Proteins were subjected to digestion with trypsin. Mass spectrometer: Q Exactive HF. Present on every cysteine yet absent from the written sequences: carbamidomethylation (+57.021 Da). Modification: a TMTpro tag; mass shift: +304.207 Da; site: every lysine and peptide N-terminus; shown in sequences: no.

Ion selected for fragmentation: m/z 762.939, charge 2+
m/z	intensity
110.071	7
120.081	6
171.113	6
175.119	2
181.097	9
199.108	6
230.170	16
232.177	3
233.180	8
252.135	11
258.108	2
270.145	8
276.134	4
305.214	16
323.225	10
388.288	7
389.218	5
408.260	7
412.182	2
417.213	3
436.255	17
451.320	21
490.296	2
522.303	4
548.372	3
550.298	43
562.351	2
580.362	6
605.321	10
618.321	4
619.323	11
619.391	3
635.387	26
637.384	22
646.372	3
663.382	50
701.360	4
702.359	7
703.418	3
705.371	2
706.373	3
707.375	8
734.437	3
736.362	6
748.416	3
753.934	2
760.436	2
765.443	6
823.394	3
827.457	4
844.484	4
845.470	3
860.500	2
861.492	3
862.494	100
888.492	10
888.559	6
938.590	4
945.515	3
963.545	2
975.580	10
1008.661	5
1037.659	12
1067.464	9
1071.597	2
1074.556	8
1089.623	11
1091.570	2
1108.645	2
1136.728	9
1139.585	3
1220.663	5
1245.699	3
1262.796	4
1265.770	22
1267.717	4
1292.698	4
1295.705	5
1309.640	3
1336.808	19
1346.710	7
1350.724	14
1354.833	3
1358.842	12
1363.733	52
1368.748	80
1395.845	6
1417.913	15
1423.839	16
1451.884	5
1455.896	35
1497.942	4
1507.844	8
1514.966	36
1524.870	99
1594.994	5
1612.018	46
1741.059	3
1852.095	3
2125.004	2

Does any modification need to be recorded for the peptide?
No, nothing to report.

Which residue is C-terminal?
Lysine (K)

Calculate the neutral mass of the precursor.
A neutral mass of 1523.863 Da follows from (m/z − 1.00728) × 2.

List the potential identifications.
MNLPQGEK - very high

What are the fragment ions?
- whole tag, 305.21
- a1, 408.26
- internal PQGE, 412.18
- b1, 436.26
- y1, 451.32
- a2, 522.30
- b2, 550.30
- y2-H2O, 562.35
- y2, 580.36
- a3, 635.39
- y3, 637.38
- b3, 663.38
- y4-NH3, 748.42
- parent-H2O²⁺, 753.93
- b4, 760.44
- y4, 765.44
- y5-H2O, 844.48
- y5-NH3, 845.47
- a5, 860.50
- y5, 862.49
- b5, 888.49
- b6, 945.52
- y6, 975.58
- b7, 1074.56
- y7, 1089.62
- parent, 1524.87